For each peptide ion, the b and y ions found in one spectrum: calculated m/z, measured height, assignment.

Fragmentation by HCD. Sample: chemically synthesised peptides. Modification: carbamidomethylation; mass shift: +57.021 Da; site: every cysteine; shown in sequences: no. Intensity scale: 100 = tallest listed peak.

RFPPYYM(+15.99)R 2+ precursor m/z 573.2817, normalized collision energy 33
[175.119, 100.00] "y1"; [249.645, 8.47] "b4^2+"; [304.177, 79.00] "b2"; [322.154, 4.15] "y2"; [373.171, 6.00] "y5^2+"; [401.230, 7.04] "b3"; [421.697, 31.05] "y6^2+"; [495.231, 3.85] "y7^2+"
[661.346, 84.62] "b5"; [745.334, 11.55] "y5"; [824.409, 71.29] "b6"; [842.387, 40.43] "y6"; [971.444, 10.41] "b7"; [989.455, 29.13] "y7"

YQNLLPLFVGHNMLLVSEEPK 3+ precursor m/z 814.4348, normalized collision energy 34
[147.113, 11.63] "y1"; [244.166, 100.00] "y2"; [292.129, 88.38] "b2"; [373.208, 4.34] "y3"; [401.221, 2.56] "y7^2+"; [406.172, 48.07] "b3"; [502.251, 2.54] "y4"; [519.256, 17.74] "b4"
[589.283, 30.05] "y5"; [632.340, 5.18] "b5"; [648.834, 8.44] "y11^2+"; [677.345, 7.45] "y12^2+"; [688.351, 17.57] "y6"; [726.879, 2.89] "y13^2+"; [800.414, 17.86] "y14^2+"; [801.435, 17.98] "y7"
[856.956, 5.46] "y15^2+"; [905.482, 58.25] "y16^2+"; [914.519, 9.95] "y8"; [962.024, 17.31] "y17^2+"; [1018.566, 3.95] "y18^2+"; [1045.560, 10.83] "y9"; [1075.588, 3.22] "y19^2+"; [1159.603, 20.45] "y10"
[1296.662, 15.43] "y11"; [1353.683, 46.68] "y12"; [1452.752, 17.54] "y13"; [1599.820, 7.98] "y14"; [1809.957, 15.32] "y16"

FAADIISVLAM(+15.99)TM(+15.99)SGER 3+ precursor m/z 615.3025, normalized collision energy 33
[175.119, 31.18] "y1"; [219.113, 96.29] "b2"; [290.150, 16.25] "b3"; [304.162, 4.07] "y2"; [348.653, 4.04] "y6^2+"; [361.183, 18.46] "y3"; [405.177, 69.04] "b4"; [422.170, 15.47] "y7^2+"
[448.215, 54.54] "y4"; [457.689, 10.72] "y8^2+"; [514.231, 21.30] "y9^2+"; [518.261, 45.21] "b5"; [595.250, 39.94] "y5"; [631.345, 11.54] "b6"; [696.298, 93.16] "y6"; [718.377, 12.37] "b7"
[817.445, 11.19] "b8"; [843.333, 70.90] "y7"; [914.371, 100.00] "y8"; [1027.455, 48.05] "y9"; [1126.523, 10.83] "y10"; [1213.555, 20.74] "y11"

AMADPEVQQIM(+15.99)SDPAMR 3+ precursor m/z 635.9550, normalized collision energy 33
[175.119, 23.91] "y1"; [203.085, 33.18] "b2"; [274.122, 6.42] "b3"; [377.197, 2.89] "y3"; [389.149, 9.00] "b4"; [412.175, 2.66] "y7^2+"; [474.249, 100.00] "y4"; [589.276, 12.28] "y5"
[615.244, 7.20] "b6"; [676.308, 20.02] "y6"; [714.313, 7.94] "b7"; [759.358, 20.14] "y13^2+"; [823.344, 22.84] "y7"; [842.371, 3.63] "b8"; [936.428, 13.09] "y8"; [970.430, 4.47] "b9"
[1064.486, 11.07] "y9"; [1192.545, 6.94] "y10"; [1291.613, 3.04] "y11"

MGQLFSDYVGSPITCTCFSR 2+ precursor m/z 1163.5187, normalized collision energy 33
[175.119, 13.90] "y1"; [189.069, 3.45] "b2"; [262.151, 5.79] "y2"; [317.128, 56.88] "b3"; [409.219, 5.36] "y3"; [430.212, 11.41] "b4"; [569.250, 8.54] "y4"; [577.280, 8.15] "b5"
[670.298, 9.09] "y5"; [779.339, 5.51] "b7"; [830.328, 11.94] "y6"; [931.376, 22.58] "y7"; [1141.513, 63.33] "y9"; [1228.545, 24.85] "y10"; [1285.566, 100.00] "y11"; [1384.635, 43.58] "y12"
[1547.698, 13.64] "y13"; [1662.725, 10.66] "y14"; [1749.757, 20.03] "y15"; [1896.825, 6.35] "y16"

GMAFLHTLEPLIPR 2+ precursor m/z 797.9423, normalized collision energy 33
[175.119, 8.89] "y1"; [189.069, 20.46] "b2"; [260.106, 48.12] "b3"; [272.172, 29.98] "y2"; [385.256, 2.92] "y3"; [407.175, 17.42] "b4"; [520.259, 4.10] "b5"; [538.317, 19.14] "y9^2+"
[594.859, 3.06] "y10^2+"; [595.393, 79.35] "y5"; [657.318, 17.71] "b6"; [703.911, 3.33] "y12^2+"; [724.435, 15.22] "y6"; [758.365, 10.04] "b7"; [837.519, 36.67] "y7"; [871.449, 5.55] "b8"
[938.567, 100.00] "y8"; [1000.492, 13.18] "b9"; [1075.626, 93.02] "y9"; [1188.710, 30.59] "y10"; [1210.629, 3.31] "b11"; [1323.713, 2.85] "b12"; [1335.778, 5.99] "y11"; [1406.815, 3.02] "y12"

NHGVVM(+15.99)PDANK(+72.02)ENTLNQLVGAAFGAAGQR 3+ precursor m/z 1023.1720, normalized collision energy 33
[175.119, 13.17] "y1"; [252.109, 12.39] "b2"; [309.131, 8.50] "b3"; [360.199, 9.40] "y3"; [408.199, 13.06] "b4"; [431.236, 10.05] "y4"; [502.273, 4.11] "y5"; [507.267, 16.74] "b5"
[559.295, 22.63] "y6"; [626.293, 6.14] "b11^2+"; [654.303, 30.25] "b6"; [690.814, 4.26] "b12^2+"; [706.363, 23.68] "y7"; [751.356, 3.47] "b7"; [777.400, 24.72] "y8"; [798.360, 11.18] "b14^2+"
[848.437, 11.61] "y9"; [905.459, 100.00] "y10"; [911.923, 5.02] "b16^2+"; [937.420, 3.95] "b9"; [975.952, 6.99] "b17^2+"; [1004.527, 62.70] "y11"; [1032.494, 3.10] "b18^2+"; [1051.463, 6.02] "b10"
[1101.567, 7.95] "y21^2+"; [1117.611, 24.72] "y12"; [1245.670, 15.04] "y13"; [1251.579, 6.27] "b11"; [1359.713, 21.34] "y14"; [1380.621, 8.89] "b12"; [1472.797, 6.25] "y15"; [1494.664, 4.27] "b13"

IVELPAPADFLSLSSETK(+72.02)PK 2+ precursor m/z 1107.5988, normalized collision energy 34
[147.113, 12.65] "y1"; [213.160, 88.43] "b2"; [244.166, 33.96] "y2"; [342.202, 100.00] "b3"; [444.282, 8.89] "y3"; [455.286, 6.60] "b4"; [545.329, 8.01] "y4"; [552.339, 3.73] "b5"
[674.372, 4.87] "y5"; [712.369, 4.80] "y12^2+"; [761.404, 12.88] "y6"; [796.414, 15.30] "y14^2+"; [848.436, 32.30] "y7"; [961.520, 16.02] "y8"; [1048.552, 42.65] "y9"; [1161.636, 17.18] "y10"
[1308.705, 17.18] "y11"; [1423.731, 12.21] "y12"; [1494.769, 8.70] "y13"; [1591.821, 39.21] "y14"; [1662.859, 5.58] "y15"; [1759.911, 41.92] "y16"

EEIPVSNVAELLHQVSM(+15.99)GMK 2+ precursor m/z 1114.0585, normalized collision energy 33
[147.113, 38.87] "y1"; [259.092, 100.00] "b2"; [278.153, 10.17] "y2"; [335.175, 8.97] "y3"; [372.177, 7.48] "b3"; [568.298, 8.61] "b5"; [569.242, 22.19] "y5"; [716.378, 6.85] "b13^2+"
[796.369, 15.81] "y7"; [928.474, 17.03] "y17^2+"; [933.428, 28.76] "y8"; [1046.512, 11.38] "y9"; [1049.537, 10.63] "y19^2+"; [1359.676, 20.53] "y12"